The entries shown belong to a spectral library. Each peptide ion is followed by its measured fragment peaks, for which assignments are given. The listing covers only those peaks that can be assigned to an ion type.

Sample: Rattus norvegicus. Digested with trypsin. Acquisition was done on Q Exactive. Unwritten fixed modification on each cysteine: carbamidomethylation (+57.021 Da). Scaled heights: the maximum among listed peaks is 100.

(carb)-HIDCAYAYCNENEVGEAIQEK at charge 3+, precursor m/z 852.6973
mz 774.3970 | i 100 | label y7; mz 803.3130 | i 58 | label b6; mz 640.2500 | i 51 | label b5; mz 404.2140 | i 37 | label y3; mz 588.3350 | i 34 | label y5
mz 873.4670 | i 33 | label y8; mz 387.1870 | i 27 | label y3-NH3; mz 258.1080 | i 26 | label internal QE; mz 1116.5530 | i 24 | label y10; mz 1037.4160 | i 22 | label b8
mz 517.2990 | i 20 | label y4; mz 244.0930 | i 20 | label internal NE; mz 1245.5959 | i 20 | label y11; mz 569.2100 | i 20 | label b4; mz 1002.5090 | i 19 | label y9
mz 386.2030 | i 19 | label y3-H2O; mz 181.0720 | i 18 | label b1; mz 1359.6410 | i 14 | label y12; mz 276.1560 | i 12 | label y2; mz 226.0820 | i 11 | label internal NE-H2O
mz 294.1560 | i 11 | label b2; mz 275.0810 | i 11 | label internal CN; mz 717.3770 | i 10 | label y6; mz 409.1840 | i 10 | label b3; mz 984.5030 | i 8 | label y9-H2O
Certainty: 90%